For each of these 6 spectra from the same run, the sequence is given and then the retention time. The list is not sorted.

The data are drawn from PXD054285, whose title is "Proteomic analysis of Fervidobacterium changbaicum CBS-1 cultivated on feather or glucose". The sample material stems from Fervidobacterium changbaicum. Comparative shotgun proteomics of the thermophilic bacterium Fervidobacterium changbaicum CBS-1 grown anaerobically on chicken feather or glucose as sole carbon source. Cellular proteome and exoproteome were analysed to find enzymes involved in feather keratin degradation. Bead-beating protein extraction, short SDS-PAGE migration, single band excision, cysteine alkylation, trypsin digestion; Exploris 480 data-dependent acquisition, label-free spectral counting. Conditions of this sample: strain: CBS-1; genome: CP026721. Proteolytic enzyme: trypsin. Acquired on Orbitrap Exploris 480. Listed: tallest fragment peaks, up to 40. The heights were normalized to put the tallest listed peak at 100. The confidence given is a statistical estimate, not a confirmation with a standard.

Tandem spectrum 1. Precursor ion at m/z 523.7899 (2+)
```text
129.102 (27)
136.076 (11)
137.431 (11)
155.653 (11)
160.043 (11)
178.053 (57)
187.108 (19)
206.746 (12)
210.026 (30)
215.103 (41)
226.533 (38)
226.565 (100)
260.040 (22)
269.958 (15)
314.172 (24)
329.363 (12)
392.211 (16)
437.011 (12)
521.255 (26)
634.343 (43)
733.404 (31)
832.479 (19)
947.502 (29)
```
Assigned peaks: 129.102 y1-H2O, 187.108 a2, 215.103 b2, 314.172 b3, 392.211 y4, 521.255 y5, 634.343 y6, 733.404 y7, 832.479 y8, 947.502 y9
Sequence: VDVVIESTGK
Probability: 0.99
Elution time: 35.5 minutes

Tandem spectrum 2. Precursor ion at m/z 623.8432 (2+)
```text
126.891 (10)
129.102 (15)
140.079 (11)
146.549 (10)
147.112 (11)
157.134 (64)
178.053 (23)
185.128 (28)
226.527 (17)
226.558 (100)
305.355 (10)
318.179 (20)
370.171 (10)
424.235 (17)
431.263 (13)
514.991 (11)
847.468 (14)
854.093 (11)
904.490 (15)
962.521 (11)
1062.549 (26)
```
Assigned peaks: 129.102 y1-H2O, 147.112 y1, 157.134 a2, 185.128 b2, 318.179 y3, 424.235 y8++, 431.263 y4, 847.468 y8, 904.490 y9, 1062.549 y11
Sequence: AITGGPGYVIGNK
Probability: 0.99
Elution time: 44.6 minutes

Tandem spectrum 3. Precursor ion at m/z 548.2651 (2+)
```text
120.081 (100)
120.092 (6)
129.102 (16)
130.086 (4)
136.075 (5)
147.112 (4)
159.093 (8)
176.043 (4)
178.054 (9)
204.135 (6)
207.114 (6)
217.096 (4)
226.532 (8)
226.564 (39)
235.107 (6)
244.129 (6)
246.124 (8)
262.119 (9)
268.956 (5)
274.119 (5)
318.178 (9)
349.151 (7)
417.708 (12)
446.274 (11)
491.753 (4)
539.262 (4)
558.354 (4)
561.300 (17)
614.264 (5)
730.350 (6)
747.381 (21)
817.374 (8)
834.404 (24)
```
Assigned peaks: 120.081 immonium F, 129.102 y1-H2O, 130.086 y1-NH3, 147.112 y1, 159.093 immonium W, 204.135 y2, 207.114 internal FS-CO, 217.096 internal FS-H2O, 235.107 internal FS, 244.129 internal DK, 246.124 internal SW-CO, 262.119 b3, 274.119 internal SW, 318.178 y3, 349.151 b4, 417.708 y7++, 446.274 y4, 539.262 parent-H2O++, 561.300 y5, 730.350 y6-NH3, 747.381 y6
Sequence: GGFSWDKNGK
Probability: 0.99
Elution time: 40.2 minutes

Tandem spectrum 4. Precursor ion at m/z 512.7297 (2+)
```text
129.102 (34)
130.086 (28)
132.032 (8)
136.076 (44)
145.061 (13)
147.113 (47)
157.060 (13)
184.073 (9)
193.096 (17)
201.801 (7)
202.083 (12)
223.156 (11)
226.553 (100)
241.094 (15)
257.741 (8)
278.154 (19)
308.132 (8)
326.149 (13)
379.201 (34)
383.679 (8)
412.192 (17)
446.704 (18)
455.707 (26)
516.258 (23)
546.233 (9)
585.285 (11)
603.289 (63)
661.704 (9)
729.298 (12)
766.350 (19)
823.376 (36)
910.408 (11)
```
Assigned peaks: 129.102 y1-H2O, 130.086 y1-NH3, 136.076 immonium Y, 145.061 internal GS, 147.113 y1, 184.073 b3-H2O, 202.083 b3, 241.094 b4-H2O, 278.154 y2, 326.149 internal SHT, 379.201 y3, 383.679 y6++, 412.192 y7++, 446.704 y8-H2O++, 455.707 y8++, 516.258 y4, 585.285 y5-H2O, 603.289 y5, 729.298 b8-H2O, 766.350 y6, 823.376 y7, 910.408 y8
Sequence: GGSGYSHTMK
Probability: 0.99
Elution time: 22.6 minutes

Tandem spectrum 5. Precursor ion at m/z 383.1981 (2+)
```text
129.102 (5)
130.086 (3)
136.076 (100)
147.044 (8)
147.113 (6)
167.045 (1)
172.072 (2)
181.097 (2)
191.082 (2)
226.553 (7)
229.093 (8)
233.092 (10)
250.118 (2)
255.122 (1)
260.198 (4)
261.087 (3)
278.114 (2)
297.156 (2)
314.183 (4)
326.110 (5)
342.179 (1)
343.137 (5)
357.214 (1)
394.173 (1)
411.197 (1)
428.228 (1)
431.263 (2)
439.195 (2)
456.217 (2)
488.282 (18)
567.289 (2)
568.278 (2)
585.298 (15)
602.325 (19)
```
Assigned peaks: 129.102 y1-H2O, 130.086 y1-NH3, 136.076 immonium Y, 147.113 y1, 172.072 internal NG, 229.093 internal NGG, 250.118 a2, 260.198 y2, 261.087 b2-NH3, 278.114 b2, 342.179 internal GGNI, 343.137 internal NGGN, 357.214 y3-NH3, 431.263 y4, 488.282 y5, 585.298 y6-NH3, 602.325 y6
Sequence: YNGGNIK
Probability: 0.99
Elution time: 13.8 minutes

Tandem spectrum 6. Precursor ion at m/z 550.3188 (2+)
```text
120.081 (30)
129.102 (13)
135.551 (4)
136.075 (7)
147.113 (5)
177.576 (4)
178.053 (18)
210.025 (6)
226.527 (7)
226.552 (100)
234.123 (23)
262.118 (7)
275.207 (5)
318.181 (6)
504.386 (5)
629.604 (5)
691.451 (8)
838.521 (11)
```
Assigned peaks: 120.081 immonium F, 129.102 y1-H2O, 147.113 y1, 234.123 a2, 262.118 b2, 275.207 y2, 318.181 internal FGL, 691.451 y6, 838.521 y7
Sequence: NFFGLFVKK
Probability: 0.99
Elution time: 70.3 minutes